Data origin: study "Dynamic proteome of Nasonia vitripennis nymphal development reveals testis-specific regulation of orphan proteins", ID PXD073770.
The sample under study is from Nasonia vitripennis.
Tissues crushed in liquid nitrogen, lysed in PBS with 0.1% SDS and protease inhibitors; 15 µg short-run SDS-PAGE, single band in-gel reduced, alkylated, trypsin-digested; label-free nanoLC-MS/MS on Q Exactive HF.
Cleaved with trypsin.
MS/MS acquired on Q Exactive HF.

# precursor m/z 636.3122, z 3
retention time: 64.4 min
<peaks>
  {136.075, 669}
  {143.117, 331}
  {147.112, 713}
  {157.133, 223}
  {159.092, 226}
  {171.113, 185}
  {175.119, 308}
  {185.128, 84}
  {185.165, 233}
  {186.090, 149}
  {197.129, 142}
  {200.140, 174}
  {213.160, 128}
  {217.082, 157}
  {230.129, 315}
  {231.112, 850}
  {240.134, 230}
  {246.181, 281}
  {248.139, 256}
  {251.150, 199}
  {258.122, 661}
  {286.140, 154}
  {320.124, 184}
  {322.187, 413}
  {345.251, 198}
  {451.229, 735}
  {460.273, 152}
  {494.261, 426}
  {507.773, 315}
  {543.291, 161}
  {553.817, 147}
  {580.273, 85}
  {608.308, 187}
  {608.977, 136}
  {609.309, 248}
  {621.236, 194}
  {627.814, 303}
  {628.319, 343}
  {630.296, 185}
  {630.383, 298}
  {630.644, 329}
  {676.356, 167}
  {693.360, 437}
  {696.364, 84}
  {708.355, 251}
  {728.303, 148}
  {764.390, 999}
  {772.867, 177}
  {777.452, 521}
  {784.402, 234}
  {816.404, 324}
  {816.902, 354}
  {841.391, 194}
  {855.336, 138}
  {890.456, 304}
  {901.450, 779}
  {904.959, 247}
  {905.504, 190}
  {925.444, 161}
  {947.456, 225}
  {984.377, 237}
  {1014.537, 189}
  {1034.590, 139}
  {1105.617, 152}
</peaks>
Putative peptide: QFSEM(+15.99)YAEKFGIDVVK (confident)
PTMs: oxidation on M5; Chemical formula: C87H131N19O27S; Share of listed intensity explained: 34%; Backbone bonds with an ion: 10 of 15; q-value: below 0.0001; Organism: Nasonia vitripennis; Neutral mass: 1905.915 Da; Stretches of unproven order: Q1-F2, S3-E4, M5-Y6, E8-K9, G11-I12
Identified fragments: 147.112 = y1, 136.075 = imm. Y, 258.122 = b2-18, 777.452 = y7, 816.902 = y14^2 13C, 630.644 = parent-17^3, 816.404 = y14^2, 630.383 = y6, 246.181 = y2, 248.139 = a2, 708.355 = y12^2, 984.377 = b8-18, 784.402 = y14-64^2, 345.251 = y3, 621.236 = b5-18, 286.140 = GID internal, 460.273 = y4, 1105.617 = y10, 1034.590 = y9, 855.336 = b7-18
Apparently also in the isolation window: WAIHALEEFR [z=2] - 175.119 = y1, 322.187 = y2, 451.229 = y3, 580.273 = y4, 693.360 = y5, 764.390 = y6, 901.450 = y7, 1014.537 = y8